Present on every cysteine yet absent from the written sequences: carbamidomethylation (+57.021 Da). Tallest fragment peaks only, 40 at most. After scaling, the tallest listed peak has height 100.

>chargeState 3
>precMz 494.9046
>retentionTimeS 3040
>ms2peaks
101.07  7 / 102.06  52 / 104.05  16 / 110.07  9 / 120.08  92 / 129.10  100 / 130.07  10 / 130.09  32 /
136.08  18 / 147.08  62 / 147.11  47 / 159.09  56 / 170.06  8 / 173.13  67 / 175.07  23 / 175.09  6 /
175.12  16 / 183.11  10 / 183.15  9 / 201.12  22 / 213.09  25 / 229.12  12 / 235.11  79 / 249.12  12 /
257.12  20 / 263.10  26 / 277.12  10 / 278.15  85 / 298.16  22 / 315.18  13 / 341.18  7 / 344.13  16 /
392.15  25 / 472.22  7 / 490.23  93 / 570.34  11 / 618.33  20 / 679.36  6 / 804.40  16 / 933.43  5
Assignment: SSIDFEWKPDMK
Chance of being right: 99%
Modified residues: none
Theoretical neutral mass: 1481.6861 Da
Precursor mass error: +4.0 ppm
Explained intensity: 86%
Bond coverage: 5 of 11
Stretches of unproven order: I3-W7, P9-D10
Labelled peaks: 102.06 -> immonium E; 104.05 -> immonium M; 120.08 -> immonium F; 129.10 -> y1-H2O; 130.09 -> y1-NH3; 147.08 -> a2; 147.11 -> y1; 159.09 -> immonium W; 173.13 -> int(SI-CO); 175.07 -> b2; 183.11 -> int(SI-H2O); 201.12 -> int(SI); 213.09 -> int(PD); 229.12 -> int(ID); 235.11 -> int(DF-CO); 249.12 -> int(FE-CO); 263.10 -> int(DF); 277.12 -> int(FE); 278.15 -> y2; 315.18 -> int(WK); 341.18 -> int(KPD); 344.13 -> int(PDM); 392.15 -> int(DFE); 472.22 -> y4-H2O; 490.23 -> y4; 618.33 -> y5

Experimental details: Conditions of this sample: material: cell pellet. Peptides were generated by digestion with trypsin. Spectra were acquired on Q Exactive.